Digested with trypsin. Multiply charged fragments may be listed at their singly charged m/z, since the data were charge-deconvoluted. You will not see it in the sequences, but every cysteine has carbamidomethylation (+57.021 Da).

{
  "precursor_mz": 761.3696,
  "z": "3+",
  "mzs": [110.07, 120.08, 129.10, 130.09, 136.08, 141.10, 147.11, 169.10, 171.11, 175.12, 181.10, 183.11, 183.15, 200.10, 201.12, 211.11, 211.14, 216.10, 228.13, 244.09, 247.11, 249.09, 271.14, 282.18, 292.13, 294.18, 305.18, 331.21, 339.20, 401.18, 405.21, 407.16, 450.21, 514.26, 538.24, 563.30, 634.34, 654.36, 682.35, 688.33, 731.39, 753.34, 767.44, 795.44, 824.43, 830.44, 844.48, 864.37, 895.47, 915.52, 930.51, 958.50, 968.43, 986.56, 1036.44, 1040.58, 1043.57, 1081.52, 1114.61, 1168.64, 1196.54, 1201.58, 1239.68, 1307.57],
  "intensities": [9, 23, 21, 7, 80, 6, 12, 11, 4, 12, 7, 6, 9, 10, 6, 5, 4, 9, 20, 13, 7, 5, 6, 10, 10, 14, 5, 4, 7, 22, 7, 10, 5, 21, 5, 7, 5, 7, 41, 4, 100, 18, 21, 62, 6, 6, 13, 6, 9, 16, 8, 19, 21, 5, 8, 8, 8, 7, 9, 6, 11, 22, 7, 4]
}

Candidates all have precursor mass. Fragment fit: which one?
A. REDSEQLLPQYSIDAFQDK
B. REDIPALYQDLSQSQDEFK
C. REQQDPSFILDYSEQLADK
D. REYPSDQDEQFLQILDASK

Choice B (REDIPALYQDLSQSQDEFK).

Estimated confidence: 99%
Peak annotations: imm Y 136.08, b(7) 795.44, b(6) 682.35, imm F 120.08, b(10) 1201.58, b(3) 401.18, b(4) 514.26, a(7) 767.44, y(1)-18 129.10, y(8) 968.43, b(8) 958.50, y(6) 753.34, y(2) 294.18, internal QD 244.09, y(1) 147.11, y(10) 1196.54, internal PA 169.10, internal YQD 407.16, internal IPA 282.18, internal YQ 292.13, internal SQ 216.10, internal IP-28 183.15, a(8) 930.51, y(1)-17 130.09, y(9) 1081.52, y(3)-18 405.21, internal LS 201.12, internal PA-28 141.10, internal LS-18 183.11, y(7)-17 864.37, internal IP 211.14, internal PALYQD 688.33, y(11)-17 1307.57